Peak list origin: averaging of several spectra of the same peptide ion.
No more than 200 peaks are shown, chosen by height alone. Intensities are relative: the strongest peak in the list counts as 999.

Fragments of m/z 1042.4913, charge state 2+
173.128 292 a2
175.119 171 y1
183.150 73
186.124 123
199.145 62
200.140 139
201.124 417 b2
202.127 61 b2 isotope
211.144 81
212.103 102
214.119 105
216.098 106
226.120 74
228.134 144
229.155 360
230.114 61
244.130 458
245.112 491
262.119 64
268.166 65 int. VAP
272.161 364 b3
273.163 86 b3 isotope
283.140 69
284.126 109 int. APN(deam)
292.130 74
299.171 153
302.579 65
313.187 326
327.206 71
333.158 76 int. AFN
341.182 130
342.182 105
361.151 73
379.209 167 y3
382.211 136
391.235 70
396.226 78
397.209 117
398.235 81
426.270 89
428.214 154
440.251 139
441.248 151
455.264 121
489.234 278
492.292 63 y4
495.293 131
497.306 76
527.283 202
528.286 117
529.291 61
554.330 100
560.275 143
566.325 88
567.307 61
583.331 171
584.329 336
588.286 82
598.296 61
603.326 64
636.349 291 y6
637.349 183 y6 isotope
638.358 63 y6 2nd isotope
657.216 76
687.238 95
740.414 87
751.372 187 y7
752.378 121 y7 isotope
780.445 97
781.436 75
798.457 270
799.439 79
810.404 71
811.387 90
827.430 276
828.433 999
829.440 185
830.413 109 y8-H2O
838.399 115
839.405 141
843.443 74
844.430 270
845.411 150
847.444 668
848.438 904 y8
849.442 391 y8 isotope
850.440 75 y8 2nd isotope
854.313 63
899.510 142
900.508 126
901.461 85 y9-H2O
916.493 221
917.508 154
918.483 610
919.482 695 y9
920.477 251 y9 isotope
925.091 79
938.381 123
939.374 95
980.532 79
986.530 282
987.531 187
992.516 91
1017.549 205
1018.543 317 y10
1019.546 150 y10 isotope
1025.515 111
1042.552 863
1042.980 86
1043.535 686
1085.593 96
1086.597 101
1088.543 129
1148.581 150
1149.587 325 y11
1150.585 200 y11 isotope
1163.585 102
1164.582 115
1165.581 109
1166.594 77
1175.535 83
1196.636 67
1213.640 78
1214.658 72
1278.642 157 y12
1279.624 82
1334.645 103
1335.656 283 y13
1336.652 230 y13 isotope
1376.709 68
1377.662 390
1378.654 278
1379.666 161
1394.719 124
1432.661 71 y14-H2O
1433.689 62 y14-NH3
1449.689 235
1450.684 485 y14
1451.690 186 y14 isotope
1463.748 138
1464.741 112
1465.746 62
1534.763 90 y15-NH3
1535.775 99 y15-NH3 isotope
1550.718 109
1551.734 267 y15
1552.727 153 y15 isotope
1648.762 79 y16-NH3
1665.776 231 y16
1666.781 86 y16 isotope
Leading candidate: TVAFNTN(deam)GEMVAPN(deam)GSIGFR - 80% or TVAFN(deam)TNGEMVAPN(deam)GSIGFR - 15% or TVAFN(deam)TN(deam)GEMVAPNGSIGFR - 5%
Protein: Respiratory nitrate reductase 1 alpha chain (narG, P09152) | Protein positions: 375-394

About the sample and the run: Taxonomy: Escherichia coli. Fragmentation = HCD.